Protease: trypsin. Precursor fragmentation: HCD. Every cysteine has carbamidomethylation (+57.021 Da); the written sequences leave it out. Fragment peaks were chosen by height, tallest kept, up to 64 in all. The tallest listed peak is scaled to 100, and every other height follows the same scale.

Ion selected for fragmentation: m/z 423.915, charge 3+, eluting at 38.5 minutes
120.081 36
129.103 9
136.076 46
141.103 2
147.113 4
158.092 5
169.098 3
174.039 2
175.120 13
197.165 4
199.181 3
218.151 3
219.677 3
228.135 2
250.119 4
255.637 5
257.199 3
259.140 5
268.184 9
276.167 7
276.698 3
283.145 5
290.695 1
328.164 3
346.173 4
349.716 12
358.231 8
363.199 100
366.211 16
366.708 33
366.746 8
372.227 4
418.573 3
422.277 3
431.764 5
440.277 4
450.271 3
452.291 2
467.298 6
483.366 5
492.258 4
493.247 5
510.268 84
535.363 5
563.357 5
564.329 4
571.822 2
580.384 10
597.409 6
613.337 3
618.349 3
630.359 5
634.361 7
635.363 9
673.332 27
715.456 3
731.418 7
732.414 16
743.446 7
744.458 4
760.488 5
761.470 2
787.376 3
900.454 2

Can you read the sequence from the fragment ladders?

The precursor sits at m/z 423.915 with charge 3+, so the neutral mass is 1268.723 Da.

y ions: C-terminus first, starting mass water plus a proton (19.018):
y1 175.120: +156.102 = R
y2 276.167: +101.047 = T
y3 363.199: +87.032 = S
y4 510.268: +147.069 = F
y5 673.332: +163.064 = Y
y6 787.376: +114.044 = N
y7 900.454: +113.078 = L/I
Going from the last y ion to the whole peptide (MH+): 369.28 = a stretch of undetermined residues

b series, read from the N-terminus, starting from a proton (1.007):
b2 257.199: +256.192 = perhaps K + K
b4 483.366: +226.167 = perhaps L/I + L/I
b5 597.409: +114.043 = N

The complement of y 900.454 lies 113.08 from b 257.199: L/I

Result: <256.192>LLNYFSTR, incomplete where a mass is shown. Leu and Ile weigh the same, so both are written L.

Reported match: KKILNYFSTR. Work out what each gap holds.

The gap of 256.192 is KK, calculated 256.190.
Its calculated mass is 1268.724 Da, and the precursor gives 1268.723.

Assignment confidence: secure, 99%
Fragment annotation: 120.081: Imm-F; 129.103: b2^2+; 136.076: Imm-Y; 158.092: y1-NH3; 175.120: y1; 228.135: int. LN; 255.637: y4^2+; 257.199: b2; 259.140: y2-NH3; 276.167: y2; 290.695: b5-NH3^2+; 328.164: y5-H2O^2+; 346.173: y3-NH3; 363.199: y3; 372.227: b6-NH3^2+; 483.366: b4; 492.258: y4-H2O; 493.247: y4-NH3; 510.268: y4; 580.384: b5-NH3; 597.409: b5; 673.332: y5; 743.446: b6-NH3; 787.376: y6; 900.454: y7